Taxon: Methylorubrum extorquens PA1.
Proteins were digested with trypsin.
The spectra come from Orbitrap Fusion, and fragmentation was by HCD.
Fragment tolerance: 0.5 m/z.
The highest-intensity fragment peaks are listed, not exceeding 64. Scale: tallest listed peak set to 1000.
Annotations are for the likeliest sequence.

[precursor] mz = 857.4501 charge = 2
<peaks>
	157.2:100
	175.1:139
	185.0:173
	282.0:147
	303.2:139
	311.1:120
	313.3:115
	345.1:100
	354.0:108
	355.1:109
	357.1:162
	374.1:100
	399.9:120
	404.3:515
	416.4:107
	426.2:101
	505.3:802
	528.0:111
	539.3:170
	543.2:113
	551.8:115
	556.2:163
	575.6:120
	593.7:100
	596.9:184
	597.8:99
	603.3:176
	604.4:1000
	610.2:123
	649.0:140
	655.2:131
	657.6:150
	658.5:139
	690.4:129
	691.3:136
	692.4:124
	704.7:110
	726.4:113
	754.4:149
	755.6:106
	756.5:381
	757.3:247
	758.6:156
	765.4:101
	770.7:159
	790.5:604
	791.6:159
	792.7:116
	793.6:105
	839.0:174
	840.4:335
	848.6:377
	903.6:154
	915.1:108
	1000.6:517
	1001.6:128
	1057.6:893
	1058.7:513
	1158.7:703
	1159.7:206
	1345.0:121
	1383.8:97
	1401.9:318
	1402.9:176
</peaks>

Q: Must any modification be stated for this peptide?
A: Negative.

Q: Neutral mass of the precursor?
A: Result 1712.886 Da; calc: (m/z − 1.00728) × 2.

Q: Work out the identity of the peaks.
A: y1 = 175.1, y2 = 303.2, y3 = 404.3, y4 = 505.3, y5 = 604.4, y6 = 790.5, y7 = 903.6, y8 = 1000.6, y9 = 1057.6, y10 = 1158.7, y13 = 1401.9, y14^2 = 765.4, b2 = 185.0, b3 = 313.3, y14-H2O^2 = 756.5, b6-NH3 = 539.3, a2 or y1-H2O = 157.2, parent-H2O^2 = 848.6, y6 iso1 = 791.6, y8 iso1 = 1001.6, y9 iso1 = 1058.7, y10 iso1 = 1159.7, y13 iso1 = 1402.9

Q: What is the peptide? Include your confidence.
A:
1) LAQGGETGPLWVTTQR	secure

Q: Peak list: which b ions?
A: b2 and b3.

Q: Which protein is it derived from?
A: biotin--[biotin carboxyl-carrier protein] ligase (TK0001_5098, A0A2N9AWK4), residues 32 to 47.

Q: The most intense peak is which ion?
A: m/z 604.4: y5, the last 5 residues (VTTQR), charge 1+.

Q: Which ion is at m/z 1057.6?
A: The annotation at m/z 1057.6 is y9, which stands for the last 9 residues (GPLWVTTQR), charge 1+.